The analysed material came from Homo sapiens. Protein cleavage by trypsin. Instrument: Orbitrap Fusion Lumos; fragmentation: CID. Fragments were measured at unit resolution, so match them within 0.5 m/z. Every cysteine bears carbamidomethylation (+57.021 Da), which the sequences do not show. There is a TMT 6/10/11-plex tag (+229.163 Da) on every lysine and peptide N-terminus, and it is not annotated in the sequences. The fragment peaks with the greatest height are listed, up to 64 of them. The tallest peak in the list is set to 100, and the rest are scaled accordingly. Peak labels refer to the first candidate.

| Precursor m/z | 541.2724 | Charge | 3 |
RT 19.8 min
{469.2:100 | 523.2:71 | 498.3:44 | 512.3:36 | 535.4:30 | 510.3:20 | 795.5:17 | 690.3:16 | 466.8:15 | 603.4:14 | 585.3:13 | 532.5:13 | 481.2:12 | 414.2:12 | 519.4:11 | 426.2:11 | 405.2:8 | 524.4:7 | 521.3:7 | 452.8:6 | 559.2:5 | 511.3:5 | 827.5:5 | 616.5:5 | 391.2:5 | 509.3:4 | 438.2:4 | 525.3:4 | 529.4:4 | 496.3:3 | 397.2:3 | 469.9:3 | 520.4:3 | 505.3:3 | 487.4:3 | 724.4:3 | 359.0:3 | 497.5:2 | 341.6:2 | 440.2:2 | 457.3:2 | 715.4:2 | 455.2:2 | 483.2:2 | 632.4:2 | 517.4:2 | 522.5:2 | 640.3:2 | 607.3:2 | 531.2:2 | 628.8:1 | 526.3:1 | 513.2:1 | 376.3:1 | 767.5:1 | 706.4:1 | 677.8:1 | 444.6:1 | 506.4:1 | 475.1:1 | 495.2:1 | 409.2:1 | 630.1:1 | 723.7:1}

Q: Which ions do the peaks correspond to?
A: 391.2 (y3); 414.2 (y7(2+)); 466.8 (b6(2+)); 510.3 (b7(2+) or y9-18(2+)); 519.4 (y9(2+)); 535.4 (p-18(3+)); 585.3 (b3); 603.4 (y5); 616.5 (b9(2+)); 690.3 (y6); 724.4 (b11(2+)); 795.5 (b5); 827.5 (y7)

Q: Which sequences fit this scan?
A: EPEPLHSPDSER
Posterior probability: 99%

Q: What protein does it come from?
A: Ral GTPase-activating protein subunit alpha-1 (RALGAPA1, Q6GYQ0), residues 1472 to 1483.

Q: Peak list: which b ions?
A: b3, b5, b6, b9 and b11.